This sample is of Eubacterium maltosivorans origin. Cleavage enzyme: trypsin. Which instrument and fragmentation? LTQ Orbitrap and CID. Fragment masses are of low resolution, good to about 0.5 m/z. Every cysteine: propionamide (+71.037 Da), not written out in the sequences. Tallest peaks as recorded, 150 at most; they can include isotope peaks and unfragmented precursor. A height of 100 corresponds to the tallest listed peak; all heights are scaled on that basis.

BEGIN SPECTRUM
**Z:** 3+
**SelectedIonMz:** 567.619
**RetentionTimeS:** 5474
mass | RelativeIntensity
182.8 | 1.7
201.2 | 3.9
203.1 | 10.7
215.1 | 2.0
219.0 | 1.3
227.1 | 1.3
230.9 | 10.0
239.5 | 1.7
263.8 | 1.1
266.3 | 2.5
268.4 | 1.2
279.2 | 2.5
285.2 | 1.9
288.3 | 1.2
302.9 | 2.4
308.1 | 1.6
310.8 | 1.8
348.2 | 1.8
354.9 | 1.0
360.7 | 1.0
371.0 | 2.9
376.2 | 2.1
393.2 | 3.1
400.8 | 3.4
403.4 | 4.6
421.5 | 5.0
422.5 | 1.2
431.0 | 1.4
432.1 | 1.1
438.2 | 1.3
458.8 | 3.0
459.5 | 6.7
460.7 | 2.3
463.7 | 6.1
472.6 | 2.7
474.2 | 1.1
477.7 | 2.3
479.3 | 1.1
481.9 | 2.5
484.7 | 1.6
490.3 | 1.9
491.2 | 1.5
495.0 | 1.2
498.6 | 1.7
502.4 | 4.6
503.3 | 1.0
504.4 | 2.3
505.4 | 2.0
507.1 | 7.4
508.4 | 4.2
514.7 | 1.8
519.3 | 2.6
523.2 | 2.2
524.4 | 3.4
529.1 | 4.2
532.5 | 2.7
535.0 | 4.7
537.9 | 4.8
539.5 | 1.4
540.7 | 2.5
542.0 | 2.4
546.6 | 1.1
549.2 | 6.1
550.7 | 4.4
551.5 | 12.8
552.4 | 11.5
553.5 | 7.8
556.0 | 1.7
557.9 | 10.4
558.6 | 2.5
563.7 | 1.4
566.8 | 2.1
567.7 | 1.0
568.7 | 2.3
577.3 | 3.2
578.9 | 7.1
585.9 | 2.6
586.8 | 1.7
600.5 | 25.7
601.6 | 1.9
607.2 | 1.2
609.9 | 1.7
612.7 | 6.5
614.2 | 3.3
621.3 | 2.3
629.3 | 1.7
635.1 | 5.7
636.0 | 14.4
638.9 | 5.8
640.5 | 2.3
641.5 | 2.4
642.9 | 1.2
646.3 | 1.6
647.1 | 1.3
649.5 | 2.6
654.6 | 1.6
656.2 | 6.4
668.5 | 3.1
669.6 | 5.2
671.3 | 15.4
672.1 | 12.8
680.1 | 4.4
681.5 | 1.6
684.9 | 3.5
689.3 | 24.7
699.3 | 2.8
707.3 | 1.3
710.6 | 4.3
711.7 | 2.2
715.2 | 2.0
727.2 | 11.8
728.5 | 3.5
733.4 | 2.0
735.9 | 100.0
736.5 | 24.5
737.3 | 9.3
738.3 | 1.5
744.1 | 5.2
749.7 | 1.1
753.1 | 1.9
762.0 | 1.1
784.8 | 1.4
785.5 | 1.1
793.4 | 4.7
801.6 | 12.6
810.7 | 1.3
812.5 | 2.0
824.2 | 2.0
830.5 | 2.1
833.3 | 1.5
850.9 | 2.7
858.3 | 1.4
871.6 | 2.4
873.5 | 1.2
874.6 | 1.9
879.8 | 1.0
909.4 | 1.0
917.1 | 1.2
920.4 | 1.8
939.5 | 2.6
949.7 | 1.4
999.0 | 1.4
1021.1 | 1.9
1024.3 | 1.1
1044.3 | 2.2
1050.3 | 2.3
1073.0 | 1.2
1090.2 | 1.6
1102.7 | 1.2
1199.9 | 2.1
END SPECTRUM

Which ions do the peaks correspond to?
549.2: y4; 939.5: y7 +DKF; 551.5: y8^2 +Y; 600.5: y9^2 +P; 636.0: y10^2 +A; 671.3: y11^2 +A; 735.9: y12^2 +E; 801.6: y13^2 +M; 230.9: b2 +VM; 502.4: b5 +EAA; 203.1: a2; 727.2: y12-18^2 or y12-17^2; 503.3: b5 iso1

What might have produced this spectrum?
VMEAAPYDKFQFVR
ID confidence: very high

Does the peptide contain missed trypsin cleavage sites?
Count: 1. Location: after K9.

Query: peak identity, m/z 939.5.
That peak, m/z 939.5, is y7: the last 7 residues (DKFQFVR), charge 1+.

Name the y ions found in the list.
y4, y7, y8, y9, y10, y11, y12 and y13.